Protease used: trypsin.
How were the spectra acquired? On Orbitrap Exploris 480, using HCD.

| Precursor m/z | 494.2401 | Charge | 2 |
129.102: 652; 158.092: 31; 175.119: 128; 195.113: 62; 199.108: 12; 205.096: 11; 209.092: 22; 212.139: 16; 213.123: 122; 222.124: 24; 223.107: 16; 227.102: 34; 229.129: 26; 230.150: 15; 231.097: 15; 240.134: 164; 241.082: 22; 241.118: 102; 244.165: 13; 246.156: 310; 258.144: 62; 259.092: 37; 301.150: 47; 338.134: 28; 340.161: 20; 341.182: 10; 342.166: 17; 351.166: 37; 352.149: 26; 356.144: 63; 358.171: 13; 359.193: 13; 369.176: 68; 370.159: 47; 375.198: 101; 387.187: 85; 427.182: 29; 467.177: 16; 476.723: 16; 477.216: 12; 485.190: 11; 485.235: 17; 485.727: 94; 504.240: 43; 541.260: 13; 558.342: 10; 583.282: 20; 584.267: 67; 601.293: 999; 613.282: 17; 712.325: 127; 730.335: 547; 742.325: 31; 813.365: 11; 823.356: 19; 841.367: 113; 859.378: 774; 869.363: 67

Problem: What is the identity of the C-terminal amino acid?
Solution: Arginine (R)

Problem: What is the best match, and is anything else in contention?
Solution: SDLAPEEAR - very high, 99%

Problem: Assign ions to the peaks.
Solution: y1+ at 175.119 | y2+ at 246.156 | y3+ at 375.198 | y4+ at 504.240 | y5+ at 601.293 | y5++ at 301.150 | b4+ at 387.187 | b6+ at 613.282 | b7+ at 742.325 | b8+ at 813.365 | y1-NH3+ at 158.092 | y2-NH3+ at 229.129 | y3-NH3+ at 358.171 | y5-H2O+ at 583.282 | y5-NH3+ at 584.267 | b4-H2O+ at 369.176 | a4+ at 359.193 | parent-H2O++ at 485.235 | parent-NH3++ at 485.727 | int(PEE-H2O) at 338.134 | int(PEE) at 356.144 | int(APEE) at 427.182

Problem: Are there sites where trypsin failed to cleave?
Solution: No site was missed.

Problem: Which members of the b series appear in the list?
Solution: b4, b6, b7 and b8.

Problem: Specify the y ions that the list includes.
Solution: y1, y2, y3, y4 and y5.

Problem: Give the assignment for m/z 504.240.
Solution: The ion y4+ gives the peak at m/z 504.240; it corresponds to the last 4 residues (EEAR), charge 1+.